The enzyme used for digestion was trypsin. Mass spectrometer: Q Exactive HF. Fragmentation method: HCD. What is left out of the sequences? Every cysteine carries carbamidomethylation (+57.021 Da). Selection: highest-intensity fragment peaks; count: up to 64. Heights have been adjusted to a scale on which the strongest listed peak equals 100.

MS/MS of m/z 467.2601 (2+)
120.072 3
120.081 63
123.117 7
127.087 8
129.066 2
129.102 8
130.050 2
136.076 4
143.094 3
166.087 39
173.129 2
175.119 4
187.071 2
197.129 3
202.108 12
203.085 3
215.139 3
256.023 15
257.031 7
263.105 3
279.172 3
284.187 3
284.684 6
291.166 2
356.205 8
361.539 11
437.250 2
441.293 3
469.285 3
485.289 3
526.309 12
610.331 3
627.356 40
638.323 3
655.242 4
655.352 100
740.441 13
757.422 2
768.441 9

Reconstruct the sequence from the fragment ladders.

A neutral mass of 932.506 Da follows from the precursor at m/z 467.2601 with charge 2+.

b series, reading in from the N-terminus, initial value a proton (1.007):
b? 356.205: +355.198 = residues not identified by this step
b? 469.285: +113.080 = L/I
b? 526.309: +57.024 = G
b? 655.352: +129.043 = E
b? 768.441: +113.089 = L/I
Last b -> MH+ - H2O (whole peptide): 147.06 = F

What the steps support is [355.198]LGELF; they leave the rest open. L stands for leucine or isoleucine, which have the same mass.

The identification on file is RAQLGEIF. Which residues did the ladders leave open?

RAQ accounts for the 355.198 gap (calc. 355.197).
Calculated mass 932.508 Da; observed 932.506 Da.

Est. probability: 0.98
Annotation: immonium F (120.081) | y1 (166.087) | GE internal (187.071) | y2 (279.172) | b3 (356.205) | a4 (441.293) | b4 (469.285) | b5 (526.309) | a6 (627.356) | b6-NH3 (638.323) | b6 (655.352) | a7 (740.441) | b7 (768.441)